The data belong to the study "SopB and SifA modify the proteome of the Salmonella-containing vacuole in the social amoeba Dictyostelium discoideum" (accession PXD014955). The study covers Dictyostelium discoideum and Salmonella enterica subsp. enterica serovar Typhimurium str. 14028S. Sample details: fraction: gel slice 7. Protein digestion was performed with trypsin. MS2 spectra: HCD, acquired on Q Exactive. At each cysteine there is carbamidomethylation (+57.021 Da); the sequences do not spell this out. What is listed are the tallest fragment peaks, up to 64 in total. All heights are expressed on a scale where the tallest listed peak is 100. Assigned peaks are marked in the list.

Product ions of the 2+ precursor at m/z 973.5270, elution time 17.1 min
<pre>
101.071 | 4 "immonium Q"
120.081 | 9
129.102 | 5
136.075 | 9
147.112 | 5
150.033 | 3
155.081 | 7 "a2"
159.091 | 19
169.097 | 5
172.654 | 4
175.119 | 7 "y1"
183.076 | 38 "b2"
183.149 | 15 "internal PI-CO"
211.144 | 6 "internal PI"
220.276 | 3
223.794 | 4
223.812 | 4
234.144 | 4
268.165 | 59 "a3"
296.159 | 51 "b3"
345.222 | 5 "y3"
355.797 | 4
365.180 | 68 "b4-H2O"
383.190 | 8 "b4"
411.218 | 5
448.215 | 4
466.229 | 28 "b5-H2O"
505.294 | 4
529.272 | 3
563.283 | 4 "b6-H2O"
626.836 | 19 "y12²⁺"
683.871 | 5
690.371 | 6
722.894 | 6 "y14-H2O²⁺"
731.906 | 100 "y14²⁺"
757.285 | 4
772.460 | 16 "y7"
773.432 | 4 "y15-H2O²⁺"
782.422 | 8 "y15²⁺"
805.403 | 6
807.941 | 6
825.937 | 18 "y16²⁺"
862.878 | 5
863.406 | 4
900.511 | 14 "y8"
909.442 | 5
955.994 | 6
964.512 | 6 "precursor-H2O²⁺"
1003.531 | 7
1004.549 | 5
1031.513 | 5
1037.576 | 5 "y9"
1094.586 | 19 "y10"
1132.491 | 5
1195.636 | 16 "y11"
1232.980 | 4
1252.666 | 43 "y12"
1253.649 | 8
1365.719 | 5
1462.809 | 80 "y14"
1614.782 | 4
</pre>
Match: [+27.9949]-GPISTPIGTGHQSLNLGLR
Conf.: 0.85
Modified residues: formylation on the N-terminus
Molecular formula: C84H140N26O27
Error: +0.7 ppm
Source protein: Isocitrate dehydrogenase [NAD] regulatory subunit A, mitochondrial (idhA, Q55BI2)
Species: Dictyostelium discoideum
Order not fixed by the main ion series: G1-P2, P6-I7, S13-L16, G17-L18